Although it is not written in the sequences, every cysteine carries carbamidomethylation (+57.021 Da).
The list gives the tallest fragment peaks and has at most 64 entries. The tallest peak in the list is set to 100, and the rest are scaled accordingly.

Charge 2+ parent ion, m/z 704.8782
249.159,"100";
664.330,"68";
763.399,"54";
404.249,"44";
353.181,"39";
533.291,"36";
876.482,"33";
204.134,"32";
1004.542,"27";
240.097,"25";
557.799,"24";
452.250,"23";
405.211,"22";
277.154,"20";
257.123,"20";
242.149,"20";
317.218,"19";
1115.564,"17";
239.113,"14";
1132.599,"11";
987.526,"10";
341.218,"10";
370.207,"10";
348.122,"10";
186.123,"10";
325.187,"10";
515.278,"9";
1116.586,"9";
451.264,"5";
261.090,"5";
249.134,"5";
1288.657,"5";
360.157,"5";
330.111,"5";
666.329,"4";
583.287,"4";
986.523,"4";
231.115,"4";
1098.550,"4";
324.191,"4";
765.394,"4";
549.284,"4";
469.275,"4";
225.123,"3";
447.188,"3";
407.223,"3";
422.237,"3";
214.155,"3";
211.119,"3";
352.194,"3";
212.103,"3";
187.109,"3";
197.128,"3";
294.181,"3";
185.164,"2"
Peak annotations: 204.134 y2 +GK, 317.218 y3 +L, 404.249 y4 +S, 533.291 y5 +E, 664.330 y6 +M, 763.399 y7 +V, 1004.542 y9 +QL, 1132.599 y10 +Q, 277.154 b2 +YL, 405.211 b3 +Q, 186.123 y2-H2O, 187.109 y2-NH3, 515.278 y5-H2O, 986.523 y9-H2O, 1115.564 y10-NH3, 557.799 y10-H2O++, 249.159 a2, 214.155 internal LQ-CO, 231.115 internal VM, 242.149 internal LQ, 257.123 internal QQ, 261.090 internal ME, 330.111 internal MES-H2O, 341.218 internal QLV, 348.122 internal MES, 360.157 internal VME, 370.207 internal LQQ, 447.188 internal VMES, 469.275 internal QQLV
Proposed sequence: YLQQLVMESLGK
Confidence: near certain
Chemical formula: C63H105N15O19S | Error: -1.0 ppm | Explained intensity: 73% | Bond coverage: 8 of 11 | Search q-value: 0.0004 | Measured neutral mass: 1407.742 Da | Stretches of unproven order: Y1-L2, Q4-L5, G11-K12

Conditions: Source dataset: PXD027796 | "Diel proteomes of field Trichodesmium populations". Conditions of this sample: organism: Trichodesmium; material: colonies of mixed morphology; setting: open ocean surface, subtropical Atlantic; extract: SDS protein extract, tryptic digest. The enzyme used for digestion was trypsin. Instrument | Q Exactive HF.